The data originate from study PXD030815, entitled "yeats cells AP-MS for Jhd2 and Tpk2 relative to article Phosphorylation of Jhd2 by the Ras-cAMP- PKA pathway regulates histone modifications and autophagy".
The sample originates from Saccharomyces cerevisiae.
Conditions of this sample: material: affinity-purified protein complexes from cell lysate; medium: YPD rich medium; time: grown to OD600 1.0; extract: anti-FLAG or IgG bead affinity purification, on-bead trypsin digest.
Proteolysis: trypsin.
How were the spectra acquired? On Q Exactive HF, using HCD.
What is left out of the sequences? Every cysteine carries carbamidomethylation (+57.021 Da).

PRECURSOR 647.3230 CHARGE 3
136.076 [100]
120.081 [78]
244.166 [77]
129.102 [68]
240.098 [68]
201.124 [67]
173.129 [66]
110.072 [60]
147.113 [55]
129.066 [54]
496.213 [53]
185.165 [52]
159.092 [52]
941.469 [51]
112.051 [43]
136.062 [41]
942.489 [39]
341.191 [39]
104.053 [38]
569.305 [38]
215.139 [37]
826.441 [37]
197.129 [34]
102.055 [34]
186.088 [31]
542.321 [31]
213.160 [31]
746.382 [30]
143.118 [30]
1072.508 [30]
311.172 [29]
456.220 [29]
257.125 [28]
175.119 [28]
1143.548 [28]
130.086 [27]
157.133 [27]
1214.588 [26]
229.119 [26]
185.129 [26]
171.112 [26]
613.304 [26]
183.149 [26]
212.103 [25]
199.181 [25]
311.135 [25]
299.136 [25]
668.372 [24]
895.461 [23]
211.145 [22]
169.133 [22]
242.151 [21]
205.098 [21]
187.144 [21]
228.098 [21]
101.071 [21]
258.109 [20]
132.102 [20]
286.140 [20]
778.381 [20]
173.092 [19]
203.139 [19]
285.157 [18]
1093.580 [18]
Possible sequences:
- EQANAVIAAMDGTVIDGHK - confident, 99%
PTMs: none
Chemical formula: C81H134N24O29S
Calculated monoisotopic mass: 1938.9469 Da
Mass error: +0.1 ppm
Share of listed intensity explained: 37%
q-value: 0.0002
Species: Saccharomyces cerevisiae
Measured neutral mass: 1938.947 Da
Annotated peaks: 147.11 [y1]; 341.19 [y3]; 456.22 [y4]; 569.31 [y5]; 285.16 [y5^2+]; 668.37 [y6]; 826.44 [y8]; 941.47 [y9]; 1072.51 [y10]; 1143.55 [y11]; 1214.59 [y12]; 258.11 [b2]; 129.10 [y1-H2O]; 130.09 [y1-NH3]; 240.10 [b2-H2O]; 311.14 [b3-H2O]; 496.21 [b5-H2O]; 102.06 [a1]; 257.13 [internal ANA]; 286.14 [internal IDG]; 101.07 [imm. Q]; 104.05 [imm. M]; 110.07 [imm. H]